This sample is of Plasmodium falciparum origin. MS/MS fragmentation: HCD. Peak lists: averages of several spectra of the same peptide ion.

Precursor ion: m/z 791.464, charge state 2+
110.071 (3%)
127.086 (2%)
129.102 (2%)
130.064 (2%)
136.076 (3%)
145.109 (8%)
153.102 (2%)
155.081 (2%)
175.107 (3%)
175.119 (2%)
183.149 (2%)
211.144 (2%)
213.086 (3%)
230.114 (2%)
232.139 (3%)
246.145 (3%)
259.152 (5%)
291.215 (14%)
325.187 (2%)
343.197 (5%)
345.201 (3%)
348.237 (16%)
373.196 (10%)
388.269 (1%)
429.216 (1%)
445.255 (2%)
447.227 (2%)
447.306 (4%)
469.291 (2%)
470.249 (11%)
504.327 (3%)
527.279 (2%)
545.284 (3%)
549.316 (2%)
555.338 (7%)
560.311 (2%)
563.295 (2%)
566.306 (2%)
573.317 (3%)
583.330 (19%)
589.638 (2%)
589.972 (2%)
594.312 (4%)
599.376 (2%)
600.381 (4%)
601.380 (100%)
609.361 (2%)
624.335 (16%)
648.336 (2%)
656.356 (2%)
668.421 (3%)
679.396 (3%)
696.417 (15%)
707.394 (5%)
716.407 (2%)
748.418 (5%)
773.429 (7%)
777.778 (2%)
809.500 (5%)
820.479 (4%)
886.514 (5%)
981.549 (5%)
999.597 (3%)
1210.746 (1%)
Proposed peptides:
1. (+144.10)-NNPILLGDPGVGK(+144.10) (confidence 0.99)
Modified residues: an iTRAQ 4-plex tag on the N-terminus and an iTRAQ 4-plex tag on K13; Chemical formula: C65[13C]6H120N18[15N]2O20; Calculated monoisotopic mass: 1580.9130 Da; Explained intensity: 73%; Order not shown by the fragments: none
Matched peaks:
291.215,y1
348.237,y2
447.306,y3
504.327,y4
601.380,y5
716.407,y6
773.429,y7
886.514,y8
999.597,y9
259.152,b1
373.196,b2
470.249,b3
583.330,b4
696.417,b5
809.500,b6
981.549,b8
566.306,b4-NH3
679.396,b5-NH3
345.201,a2
555.338,a4
668.421,a5
127.086,int(PG-CO)
155.081,int(PG)
183.149,int(PI-CO)
211.144,int(PI)
213.086,int(DP)
325.187,int(NPI)
609.361,int(PILLGD)
145.109,cleaved tag